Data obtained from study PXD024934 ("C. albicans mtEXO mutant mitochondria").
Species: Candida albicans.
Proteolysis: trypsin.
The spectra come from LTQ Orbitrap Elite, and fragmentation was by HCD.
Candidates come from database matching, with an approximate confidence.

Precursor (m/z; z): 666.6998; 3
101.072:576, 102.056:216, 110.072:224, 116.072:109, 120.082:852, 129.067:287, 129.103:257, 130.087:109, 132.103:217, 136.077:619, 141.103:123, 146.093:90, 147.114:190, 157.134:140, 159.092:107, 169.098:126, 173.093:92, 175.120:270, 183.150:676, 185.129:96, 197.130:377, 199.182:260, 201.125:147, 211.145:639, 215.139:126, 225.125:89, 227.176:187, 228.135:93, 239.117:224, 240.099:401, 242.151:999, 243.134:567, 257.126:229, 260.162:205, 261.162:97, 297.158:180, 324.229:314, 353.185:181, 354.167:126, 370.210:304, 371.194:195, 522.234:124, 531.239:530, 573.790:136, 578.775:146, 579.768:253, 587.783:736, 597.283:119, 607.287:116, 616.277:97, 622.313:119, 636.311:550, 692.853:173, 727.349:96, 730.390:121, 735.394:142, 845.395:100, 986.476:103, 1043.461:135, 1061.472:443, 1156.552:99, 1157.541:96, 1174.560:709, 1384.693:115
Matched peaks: {"132.103": "y1", "260.162": "y2", "169.098": "b2", "297.158": "b3", "597.283": "b5", "845.395": "b7", "1061.472": "b9", "531.239": "b9 2+", "1174.560": "b10", "587.783": "b10 2+", "636.311": "b11 2+", "1384.693": "b12", "692.853": "b12 2+", "242.151": "y2-H2O", "243.134": "y2-NH3", "370.210": "y3-H2O", "371.194": "y3-NH3", "1043.461": "b9-H2O", "522.234": "b9-H2O 2+", "1156.552": "b10-H2O", "1157.541": "b10-NH3", "578.775": "b10-H2O 2+", "141.103": "a2", "183.150": "int(LP-CO)", "199.182": "int(IL-CO)", "211.145": "int(LP)", "227.176": "int(IL)", "239.117": "int(HT)", "257.126": "int(QQ)", "324.229": "int(LPI)", "101.072": "immonium Q", "102.056": "immonium E", "110.072": "immonium H", "120.082": "immonium F", "136.077": "immonium Y"}
Best match: PAQYHTFSELPILIQQI
Confidence: 99%
Modified residues: none
Formula: C94H144N22O26
Error: +7.7 ppm
Share of listed intensity explained: 72%
Bonds covered: 10 of 16
From protein: Cytochrome c oxidase subunit 1 (COX1, P0C8K9)
Position in protein: 515-531
Organism: Candida albicans
Order not fixed by the main ion series: P1-A2, Y4-H5, T6-F7, S8-E9, L13-Q15